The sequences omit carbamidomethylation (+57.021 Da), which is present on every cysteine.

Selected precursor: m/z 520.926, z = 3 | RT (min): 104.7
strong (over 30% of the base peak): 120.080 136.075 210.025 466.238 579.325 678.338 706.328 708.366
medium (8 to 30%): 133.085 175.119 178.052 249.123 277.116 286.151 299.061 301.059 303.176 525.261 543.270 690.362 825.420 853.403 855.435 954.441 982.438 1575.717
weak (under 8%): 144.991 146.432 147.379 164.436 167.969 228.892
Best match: RPMASYFELYQR
P(correct): 0.99
Modified residues: none; Molecular formula: C71H105N19O19S; Monoisotopic mass: 1559.7555 Da; Matched intensity: 76%; Neutral mass: 1559.756 Da; Order not shown by the fragments: R1-S5
Ion assignments:
* 175.12 = y1
* 303.18 = y2
* 466.24 = y3
* 579.33 = y4
* 708.37 = y5
* 855.44 = y6
* 543.27 = b5
* 706.33 = b6
* 853.40 = b7
* 982.44 = b8
* 286.15 = y2-NH3
* 690.36 = y5-H2O
* 525.26 = b5-H2O
* 678.34 = a6
* 249.12 = int(FE-CO)
* 277.12 = int(FE)
* 120.08 = imm. F
* 136.08 = imm. Y

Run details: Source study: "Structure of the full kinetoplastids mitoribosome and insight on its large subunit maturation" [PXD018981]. The study covers Leishmania tarentolae and Trypanosoma cruzi cruzi. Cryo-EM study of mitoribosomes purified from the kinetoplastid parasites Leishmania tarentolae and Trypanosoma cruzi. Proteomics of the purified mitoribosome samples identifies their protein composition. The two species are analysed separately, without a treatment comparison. The digesting enzyme was trypsin. Mass spectrometer: Q Exactive.